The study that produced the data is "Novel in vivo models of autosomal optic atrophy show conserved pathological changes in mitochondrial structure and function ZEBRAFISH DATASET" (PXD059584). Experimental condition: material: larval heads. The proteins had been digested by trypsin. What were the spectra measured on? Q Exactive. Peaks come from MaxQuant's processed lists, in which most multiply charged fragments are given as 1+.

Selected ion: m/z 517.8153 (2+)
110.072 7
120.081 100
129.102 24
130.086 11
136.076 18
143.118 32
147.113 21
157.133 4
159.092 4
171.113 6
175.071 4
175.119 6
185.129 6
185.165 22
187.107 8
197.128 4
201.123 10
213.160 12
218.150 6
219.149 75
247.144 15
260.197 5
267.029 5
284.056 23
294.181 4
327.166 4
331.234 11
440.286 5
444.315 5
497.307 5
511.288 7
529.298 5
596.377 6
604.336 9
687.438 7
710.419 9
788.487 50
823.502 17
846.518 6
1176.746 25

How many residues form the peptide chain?
A total of 10 residues.

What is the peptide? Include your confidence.
* FVTGSVIAIK, probability 0.99

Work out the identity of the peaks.
120.081,Imm-F
129.102,y1-H2O
130.086,y1-NH3
147.113,y1
157.133,IA-CO internal
185.129,IA internal
185.165,VI-CO internal
187.107,SV internal
201.123,VT internal
213.160,VI internal
219.149,a2
247.144,b2
260.197,y2
331.234,y3
444.315,y4
687.438,y7
788.487,y8

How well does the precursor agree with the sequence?
The deviation from the calculated m/z of 517.8159 is -1.1 ppm.

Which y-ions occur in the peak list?
y1, y2, y3, y4, y7 and y8.